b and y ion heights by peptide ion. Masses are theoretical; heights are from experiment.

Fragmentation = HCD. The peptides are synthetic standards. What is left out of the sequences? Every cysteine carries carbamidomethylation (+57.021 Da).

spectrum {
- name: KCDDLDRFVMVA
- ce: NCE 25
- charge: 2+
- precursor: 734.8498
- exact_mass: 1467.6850
idx,Product m/z,Int.,assignment
1,189.123,8,y2
2,289.133,4,b2
3,320.164,5,y3
4,404.160,4,b3
5,519.187,6,b4
6,525.737,4,b8++
7,575.271,26,b9++
8,632.271,7,b5
9,640.792,68,b10++
10,690.326,100,b11++
11,722.402,7,y6
12,747.298,6,b6
13,837.429,3,y7
14,903.399,2,b7
15,950.513,6,y8
16,1050.467,2,b8
17,1065.540,4,y9
18,1149.536,7,b9
19,1180.567,8,y10
20,1280.576,4,b10
21,1340.597,12,y11
}

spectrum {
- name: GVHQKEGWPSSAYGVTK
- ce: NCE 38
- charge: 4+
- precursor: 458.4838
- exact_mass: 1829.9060
idx,Product m/z,Int.,assignment
1,147.113,45,y1
2,157.097,28,b2
3,202.629,1,y4++
4,248.160,100,y2
5,284.160,6,y5++
6,294.156,28,b3
7,347.229,12,y3
8,404.250,86,y4
9,422.207,19,b12+++
10,422.215,19,b4
11,461.730,14,b8++
12,510.257,6,b9++
13,550.310,2,b5
14,567.314,30,y5
15,638.351,8,y6
16,679.352,2,b6
17,725.383,7,y7
18,736.374,5,b7
19,922.453,9,b8
}

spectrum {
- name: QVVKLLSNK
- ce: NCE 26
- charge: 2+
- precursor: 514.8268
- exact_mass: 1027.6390
idx,Product m/z,Int.,assignment
1,147.113,23,y1
2,228.134,46,b2
3,261.156,11,y2
4,327.203,9,b3
5,348.188,33,y3
6,351.729,4,y6++
7,401.263,11,y7++
8,441.774,3,b8++
9,450.797,10,y8++
10,461.272,26,y4
11,574.356,38,y5
12,681.466,3,b6
13,702.451,45,y6
14,801.519,100,y7
15,882.541,12,b8
16,900.588,9,y8
}

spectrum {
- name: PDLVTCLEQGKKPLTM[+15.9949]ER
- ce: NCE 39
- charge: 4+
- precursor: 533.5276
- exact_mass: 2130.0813
idx,Product m/z,Int.,assignment
1,175.119,100,y1
2,213.087,80,b2
3,326.171,78,b3
4,381.694,14,y6++
5,425.239,35,b4
6,445.742,13,y7++
7,526.287,13,b5
8,527.289,13,b14+++
9,552.245,18,y4
10,602.329,21,y10++
11,640.341,12,y16+++
12,666.851,11,y11++
13,723.393,24,y12++
14,762.381,78,y6
15,803.408,13,y13++
16,853.932,17,y14++
17,890.476,13,y7
}

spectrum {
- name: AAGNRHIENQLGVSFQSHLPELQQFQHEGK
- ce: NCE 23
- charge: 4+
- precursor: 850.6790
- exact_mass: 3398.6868
idx,Product m/z,Int.,assignment
1,147.113,3,y1
2,204.134,3,y2
3,333.177,4,y3
4,360.699,6,b7++
5,425.220,8,b8++
6,470.236,3,y4
7,470.247,3,b5
8,482.241,10,b9++
9,532.274,7,b15+++
10,546.271,51,b10++
11,602.813,35,b11++
12,607.306,8,b6
13,631.323,21,b12++
14,649.658,11,b18+++
15,670.833,11,y11++
16,680.858,19,b13++
17,687.352,15,b19+++
18,720.390,4,b7
19,724.374,3,b14++
20,727.375,3,y12++
21,745.363,4,y6
22,762.717,4,b21+++
23,770.394,3,y20+++
24,797.908,3,b15++
25,839.421,8,y14++
26,851.094,100,y22+++
27,873.421,3,y7
28,903.450,5,y15++
29,905.453,5,b17++
30,976.984,7,y16++
31,977.490,9,y25+++
32,977.493,9,b26+++
33,1020.500,19,y17++
34,1030.525,3,b19++
35,1066.194,3,b28+++
36,1070.035,7,y18++
37,1086.545,3,y28+++
38,1091.534,4,b10
39,1098.545,48,y19++
40,1114.564,4,y9
41,1155.087,13,y20++
42,1340.659,27,y11
}

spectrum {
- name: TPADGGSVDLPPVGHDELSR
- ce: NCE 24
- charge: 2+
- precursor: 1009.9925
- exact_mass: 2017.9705
idx,Product m/z,Int.,assignment
1,175.119,1,y1
2,199.108,1,b2
3,375.235,1,y3
4,385.172,1,b4
5,499.215,1,b6
6,504.278,1,y4
7,553.783,1,y10++
8,586.247,1,b7
9,619.305,1,y5
10,685.315,1,b8
11,756.363,1,y6
12,800.342,3,b9
13,813.385,1,y7
14,817.910,2,y16++
15,875.424,1,y17++
16,910.942,1,y18++
17,913.426,4,b10
18,959.469,1,y19++
19,1009.506,1,y9
20,1010.479,100,b11
21,1106.559,10,y10
22,1206.600,1,b13
23,1219.643,3,y11
24,1334.670,1,y12
25,1433.738,1,y13
26,1520.770,1,y14
27,1577.792,1,y15
}

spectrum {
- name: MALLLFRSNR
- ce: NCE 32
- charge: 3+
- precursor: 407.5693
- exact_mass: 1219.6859
idx,Product m/z,Int.,assignment
1,175.119,14,y1
2,203.085,11,b2
3,266.651,1,y4++
4,289.162,1,y2
5,316.169,2,b3
6,340.185,3,y5++
7,376.194,6,y3
8,396.727,13,y6++
9,453.269,28,y7++
10,509.811,67,y8++
11,532.295,1,y4
12,545.330,100,y9++
13,679.363,2,y5
14,792.448,2,y6
15,845.507,2,b7
16,905.532,1,y7
}

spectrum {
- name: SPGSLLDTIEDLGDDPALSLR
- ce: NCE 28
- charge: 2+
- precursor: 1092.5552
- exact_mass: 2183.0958
idx,Product m/z,Int.,assignment
1,175.119,16,y1
2,185.092,8,b2
3,242.114,7,b3
4,288.203,11,y2
5,329.146,17,b4
6,375.235,36,y3
7,442.230,28,b5
8,488.319,5,y4
9,555.314,34,b6
10,656.409,100,y6
11,670.341,34,b7
12,771.436,27,y7
13,884.472,9,b9
14,886.463,19,y8
15,943.484,37,y9
16,1056.568,15,y10
17,1171.595,23,y11
18,1300.638,27,y12
19,1413.674,7,b14
20,1629.797,10,y15
}

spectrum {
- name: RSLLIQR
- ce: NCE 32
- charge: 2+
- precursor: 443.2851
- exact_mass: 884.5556
idx,Product m/z,Int.,assignment
1,175.119,100,y1
2,235.658,1,b4++
3,244.140,4,b2
4,292.200,4,b5++
5,303.178,7,y2
6,356.229,3,b6++
7,357.224,12,b3
8,416.262,13,y3
9,470.309,66,b4
10,529.346,20,y4
11,583.393,75,b5
12,642.430,29,y5
13,711.451,57,b6
14,729.462,85,y6
}

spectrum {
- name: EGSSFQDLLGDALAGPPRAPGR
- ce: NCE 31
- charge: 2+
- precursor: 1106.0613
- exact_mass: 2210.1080
idx,Product m/z,Int.,assignment
1,175.119,7,y1
2,187.071,1,b2
3,329.193,13,y3
4,400.230,8,y4
5,531.812,47,y11++
6,617.836,2,y13++
7,636.262,3,b6
8,674.378,6,y14++
9,730.920,100,y15++
10,750.437,5,y7
11,751.289,4,b7
12,788.434,6,y16++
13,807.458,6,y8
14,864.373,4,b8
15,878.495,3,y9
16,977.457,5,b9
17,991.580,3,y10
18,1013.029,3,y20++
19,1041.540,27,y21++
20,1062.617,46,y11
21,1149.506,11,b11
22,1234.665,4,y13
}

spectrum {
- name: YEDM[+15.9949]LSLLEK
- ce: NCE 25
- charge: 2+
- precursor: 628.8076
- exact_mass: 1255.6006
idx,Product m/z,Int.,assignment
1,147.113,13,y1
2,276.155,17,y2
3,293.113,70,b2
4,389.239,14,y3
5,408.140,15,b3
6,425.241,1,y7++
7,482.755,11,y8++
8,502.324,10,y4
9,547.276,5,y9++
10,555.176,9,b4
11,589.356,36,y5
12,668.260,6,b5
13,702.440,21,y6
14,755.292,3,b6
15,849.475,12,y7
16,868.376,3,b7
17,964.502,100,y8
18,981.460,3,b8
19,1093.545,21,y9
20,1110.502,3,b9
}

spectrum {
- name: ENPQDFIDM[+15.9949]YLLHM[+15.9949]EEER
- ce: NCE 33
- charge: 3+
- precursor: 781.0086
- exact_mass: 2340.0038
idx,Product m/z,Int.,assignment
1,175.119,38,y1
2,244.093,46,b2
3,304.162,45,y2
4,341.146,100,b3
5,423.674,23,y6++
6,433.204,13,y3
7,480.216,12,y7++
8,536.758,7,y8++
9,562.247,21,y4
10,618.290,6,y9++
11,691.808,18,y10++
12,709.282,42,y5
13,749.321,38,y11++
14,805.863,28,y12++
15,846.341,74,y6
16,879.397,32,y13++
17,936.911,61,y14++
18,959.411,54,b8
19,959.425,54,y7
20,1000.940,16,y15++
21,1049.466,22,y16++
22,1072.509,20,y8
23,1235.573,13,y9
}